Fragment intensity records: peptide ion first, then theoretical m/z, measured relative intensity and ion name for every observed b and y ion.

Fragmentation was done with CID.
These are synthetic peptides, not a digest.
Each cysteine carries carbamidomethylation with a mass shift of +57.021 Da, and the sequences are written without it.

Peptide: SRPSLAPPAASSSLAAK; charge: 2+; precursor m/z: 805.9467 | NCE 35
'244.140' '7' b2; '289.187' '10' y3; '341.193' '3' b3
'402.271' '6' y4; '403.224' '3' y9²⁺; '403.730' '3' b8²⁺
'428.225' '4' b4; '439.248' '6' b9²⁺; '451.751' '1' y10²⁺
'474.767' '23' b10²⁺; '489.303' '7' y5; '500.277' '4' y11²⁺
'518.283' '15' b11²⁺; '541.309' '12' b5; '561.799' '3' b12²⁺
'576.335' '7' y6; '592.338' '3' y13²⁺; '605.315' '12' b13²⁺
'612.346' '100' b6; '661.857' '24' b14²⁺; '663.367' '15' y7
'684.380' '13' y15²⁺; '697.375' '69' b15²⁺; '709.399' '10' b7
'732.894' '42' b16²⁺; '734.404' '12' y8; '762.431' '4' y16²⁺
'877.489' '17' b9; '902.494' '9' y10; '948.526' '27' b10
'999.547' '83' y11; '1035.558' '9' b11; '1070.584' '13' y12
'1122.590' '9' b12; '1183.668' '3' y13; '1209.622' '11' b13
'1270.700' '1' y14; '1322.706' '27' b14; '1367.753' '38' y15
'1393.743' '39' b15; '1464.781' '28' b16

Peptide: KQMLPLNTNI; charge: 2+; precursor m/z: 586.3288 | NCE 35
'246.145' '3' y2; '257.161' '1' b2; '299.673' '1' b5²⁺
'347.193' '4' y3; '356.215' '1' b6²⁺; '388.201' '5' b3
'413.236' '1' b7²⁺; '461.235' '4' y4; '463.760' '2' b8²⁺
'501.285' '100' b4; '520.781' '13' b9²⁺; '574.320' '1' y5
'598.338' '1' b5; '671.372' '88' y6; '711.422' '9' b6
'784.456' '6' y7; '825.465' '9' b7; '915.497' '1' y8
'926.513' '8' b8; '1040.556' '2' b9; '1043.555' '1' y9

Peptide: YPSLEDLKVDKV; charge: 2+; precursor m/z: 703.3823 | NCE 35
'246.181' '10' y2; '261.123' '8' b2; '348.155' '7' b3
'351.231' '1' y6²⁺; '361.208' '11' y3; '460.277' '12' y4
'461.239' '6' b4; '473.266' '2' y8²⁺; '529.808' '3' y9²⁺
'573.324' '22' y10²⁺; '580.795' '5' b10²⁺; '588.372' '13' y5
'590.282' '9' b5; '621.851' '94' y11²⁺; '644.843' '100' b11²⁺
'701.456' '1' y6; '705.309' '1' b6; '816.483' '18' y7
'818.393' '6' b7; '945.525' '25' y8; '946.488' '20' b8
'1045.556' '15' b9; '1058.609' '12' y9; '1145.641' '28' y10
'1160.583' '25' b10; '1242.694' '3' y11; '1288.678' '1' b11

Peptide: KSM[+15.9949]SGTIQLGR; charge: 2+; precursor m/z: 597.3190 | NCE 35
'175.119' '5' y1; '216.134' '6' b2; '232.140' '12' y2
'254.115' '2' b5²⁺; '344.211' '2' y6²⁺; '345.224' '18' y3
'361.181' '2' b7²⁺; '363.170' '4' b3; '416.238' '3' y8²⁺
'425.210' '4' b8²⁺; '450.202' '6' b4; '473.283' '30' y4
'489.755' '5' y9²⁺; '507.223' '19' b5; '510.263' '10' b10²⁺
'533.271' '48' y10²⁺; '586.367' '22' y5; '608.271' '4' b6
'687.415' '26' y6; '721.355' '9' b7; '744.436' '46' y7
'831.468' '74' y8; '849.413' '8' b8; '962.498' '8' b9
'978.504' '33' y9; '1019.519' '8' b10; '1065.536' '100' y10

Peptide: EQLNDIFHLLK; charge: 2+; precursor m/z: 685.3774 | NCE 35
'258.108' '16' b2; '260.197' '16' y2; '371.193' '9' b3
'373.281' '23' y3; '385.750' '1' y6²⁺; '443.263' '1' y7²⁺
'485.235' '2' b4; '499.241' '1' b8²⁺; '500.285' '12' y8²⁺
'510.340' '58' y4; '556.827' '43' y9²⁺; '600.262' '9' b5
'612.325' '23' b10²⁺; '620.856' '19' y10²⁺; '657.408' '100' y5
'713.346' '8' b6; '770.492' '58' y6; '860.415' '10' b7
'885.519' '55' y7; '997.474' '17' b8; '999.562' '92' y8
'1110.558' '26' b9; '1112.646' '82' y9; '1223.642' '44' b10
'1240.705' '1' y10

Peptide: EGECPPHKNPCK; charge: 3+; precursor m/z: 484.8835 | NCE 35
'147.113' '2' y1; '154.075' '1' y2²⁺; '187.071' '1' b2
'259.623' '2' y4²⁺; '307.143' '1' y2; '316.114' '6' b3
'323.671' '17' y5²⁺; '404.158' '13' b7²⁺; '404.196' '13' y3
'440.727' '49' y7²⁺; '476.145' '43' b4; '518.239' '11' y4
'525.227' '2' b9²⁺; '569.268' '100' y9²⁺; '573.753' '1' b10²⁺
'633.790' '15' y10²⁺; '646.334' '5' y5; '653.769' '5' b11²⁺
'662.300' '3' y11²⁺; '670.250' '1' b6; '783.393' '3' y6
'807.309' '1' b7; '880.446' '1' y7; '935.404' '1' b8
'977.499' '1' y8; '1049.447' '1' b9

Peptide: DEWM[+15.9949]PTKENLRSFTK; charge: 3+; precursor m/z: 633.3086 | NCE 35
'198.118' '1' y3²⁺; '245.077' '3' b2; '248.160' '1' y2
'376.227' '1' y6²⁺; '395.229' '1' y3; '431.156' '6' b3
'433.248' '4' y7²⁺; '452.697' '1' b7²⁺; '482.261' '1' y4
'497.769' '1' y8²⁺; '517.218' '1' b8²⁺; '561.817' '2' y9²⁺
'574.240' '5' b9²⁺; '578.192' '5' b4; '612.341' '100' y10²⁺
'630.782' '1' b10²⁺; '638.362' '1' y5; '660.867' '41' y11²⁺
'675.244' '1' b5; '708.832' '1' b11²⁺; '734.385' '19' y12²⁺
'751.446' '1' y6; '752.348' '1' b12²⁺; '776.292' '1' b6
'825.883' '2' b13²⁺; '827.424' '19' y13²⁺; '865.489' '1' y7
'876.406' '8' b14²⁺; '891.946' '1' y14²⁺; '904.387' '1' b7
'994.532' '1' y8; '1033.430' '1' b8; '1122.627' '1' y9
'1147.472' '1' b9; '1223.674' '1' y10; '1320.727' '1' y11
'1416.658' '1' b11

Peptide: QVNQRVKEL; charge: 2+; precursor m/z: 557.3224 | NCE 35
'228.134' '7' b2; '244.658' '1' y4²⁺; '261.145' '5' y2
'313.672' '2' b5²⁺; '342.177' '2' b3; '363.206' '1' b6²⁺
'386.737' '1' y6²⁺; '389.239' '14' y3; '427.254' '14' b7²⁺
'443.759' '8' y7²⁺; '470.236' '4' b4; '488.308' '6' y4
'491.775' '100' b8²⁺; '493.293' '9' y8²⁺; '626.337' '11' b5
'644.409' '6' y5; '725.405' '20' b6; '772.468' '5' y6
'853.500' '25' b7; '886.510' '31' y7; '982.543' '1' b8
'985.579' '1' y8